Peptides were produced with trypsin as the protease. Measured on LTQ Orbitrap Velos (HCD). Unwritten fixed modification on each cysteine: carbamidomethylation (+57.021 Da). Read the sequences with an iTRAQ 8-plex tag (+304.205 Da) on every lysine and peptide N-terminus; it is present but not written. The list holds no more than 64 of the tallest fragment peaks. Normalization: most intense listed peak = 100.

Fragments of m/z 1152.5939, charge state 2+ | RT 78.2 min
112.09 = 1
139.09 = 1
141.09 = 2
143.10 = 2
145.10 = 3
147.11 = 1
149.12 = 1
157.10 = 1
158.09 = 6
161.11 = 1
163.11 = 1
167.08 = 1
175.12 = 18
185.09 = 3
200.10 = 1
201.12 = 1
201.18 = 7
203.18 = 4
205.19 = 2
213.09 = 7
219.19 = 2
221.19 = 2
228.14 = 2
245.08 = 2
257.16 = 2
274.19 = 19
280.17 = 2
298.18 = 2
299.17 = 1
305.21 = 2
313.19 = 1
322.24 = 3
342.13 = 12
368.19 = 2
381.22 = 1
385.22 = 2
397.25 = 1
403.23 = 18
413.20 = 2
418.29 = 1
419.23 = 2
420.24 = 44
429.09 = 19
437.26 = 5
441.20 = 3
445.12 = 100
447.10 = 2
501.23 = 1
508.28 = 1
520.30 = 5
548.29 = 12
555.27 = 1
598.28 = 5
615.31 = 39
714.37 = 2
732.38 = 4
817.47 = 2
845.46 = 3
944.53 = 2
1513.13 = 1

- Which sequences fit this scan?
  DQPSLVQAIFNGDPDEVR [secure, 99%]

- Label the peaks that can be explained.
  175.12 -> y_1, 274.19 -> y_2, 403.23 -> y_3, 615.31 -> y_5, 420.24 -> b_1, 548.29 -> b_2, 732.38 -> b_4, 845.46 -> b_5, 944.53 -> b_6, 158.09 -> y_1-NH3, 257.16 -> y_2-NH3, 385.22 -> y_3-H2O, 501.23 -> y_4-NH3, 598.28 -> y_5-NH3, 714.37 -> b_4-H2O, 520.30 -> a_2, 817.47 -> a_5, 157.10 -> internal-PS-CO, 167.08 -> internal-PS-H2O, 185.09 -> internal-PS, 200.10 -> internal-QA, 201.12 -> internal-SL, 213.09 -> internal-DP, 228.14 -> internal-VQ, 245.08 -> internal-DE, 280.17 -> internal-PSL-H2O, 298.18 -> internal-PSL, 299.17 -> internal-VQA, 313.19 -> internal-QAI, 342.13 -> internal-PDE, 397.25 -> internal-PSLV, 441.20 -> internal-PDEV, 112.09 -> immonium R-NH3, 305.21 -> cleaved tag